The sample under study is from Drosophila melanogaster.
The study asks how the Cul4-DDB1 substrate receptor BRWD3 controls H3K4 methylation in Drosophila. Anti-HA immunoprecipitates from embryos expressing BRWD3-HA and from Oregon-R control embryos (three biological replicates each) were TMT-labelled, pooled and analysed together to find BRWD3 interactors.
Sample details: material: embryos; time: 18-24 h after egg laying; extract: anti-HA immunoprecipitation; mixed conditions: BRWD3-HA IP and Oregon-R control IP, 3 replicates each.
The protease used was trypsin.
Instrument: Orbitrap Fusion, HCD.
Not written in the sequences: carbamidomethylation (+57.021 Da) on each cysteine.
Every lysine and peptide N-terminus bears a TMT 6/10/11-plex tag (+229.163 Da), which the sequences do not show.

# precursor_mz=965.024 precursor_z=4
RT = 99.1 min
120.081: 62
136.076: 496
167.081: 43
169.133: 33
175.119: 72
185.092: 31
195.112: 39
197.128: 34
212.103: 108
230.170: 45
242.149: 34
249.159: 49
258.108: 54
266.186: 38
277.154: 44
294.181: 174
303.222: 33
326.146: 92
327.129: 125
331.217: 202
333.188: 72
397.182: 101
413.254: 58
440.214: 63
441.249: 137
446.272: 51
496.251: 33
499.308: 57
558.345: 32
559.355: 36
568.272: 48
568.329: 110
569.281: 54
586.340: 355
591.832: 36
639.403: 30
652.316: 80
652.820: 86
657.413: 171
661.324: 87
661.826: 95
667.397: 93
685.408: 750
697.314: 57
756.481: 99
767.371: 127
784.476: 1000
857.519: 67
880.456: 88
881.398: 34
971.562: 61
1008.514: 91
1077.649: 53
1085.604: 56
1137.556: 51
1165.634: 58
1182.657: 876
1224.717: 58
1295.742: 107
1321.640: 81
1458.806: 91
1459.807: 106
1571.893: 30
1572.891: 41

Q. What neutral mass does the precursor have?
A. Evaluating 4 × (m/z − 1.00728) gives 3856.067 Da.

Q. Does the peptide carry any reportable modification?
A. No, nothing to report.

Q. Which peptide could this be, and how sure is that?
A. TPASVVPPVFPNDLQETTYLYIPNNAVGAIIGTR
Estimated confidence: secure, 99%
Other possibilities: none

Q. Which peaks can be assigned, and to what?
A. 175.119: y1, 333.188: y3, 446.272: y4, 559.355: y5, 857.519: y9, 971.562: y10, 1085.604: y11, 1182.657: y12, 591.832: y12^2, 1295.742: y13, 1458.806: y14, 1571.893: y15, 331.217: b1, 499.308: b3, 586.340: b4, 685.408: b5, 784.476: b6, 1077.649: b9, 1224.717: b10, 1165.634: y12-NH3, 568.329: b4-H2O, 667.397: b5-H2O, 303.222: a1, 558.345: a4, 657.413: a5, 756.481: a6, 169.133: int. VP-CO, 195.112: int. PP, 197.128: int. VP, 212.103: int. PN, 242.149: int. LQ, 249.159: int. YL-CO, 258.108: int. QE, 277.154: int. YL, 294.181: int. VPP, 326.146: int. PNN, 327.129: int. PND, 397.182: int. PNNA, 440.214: int. PNDL, 441.249: int. PPVF, 496.251: int. PNNAV, 568.272: int. PNDLQ, 697.314: int. PNDLQE, 120.081: imm(F), 136.076: imm(Y), 230.170: intact tag, 1459.807: y14 M+1, 1572.891: y15 M+1

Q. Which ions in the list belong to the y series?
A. y1, y3, y4, y5, y9, y10, y11, y12, y13, y14 and y15.

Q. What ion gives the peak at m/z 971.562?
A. The signal at m/z 971.562 corresponds to y10, namely the last 10 residues (NAVGAIIGTR), charge 1+.

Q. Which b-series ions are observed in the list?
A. b1, b3, b4, b5, b6, b9 and b10.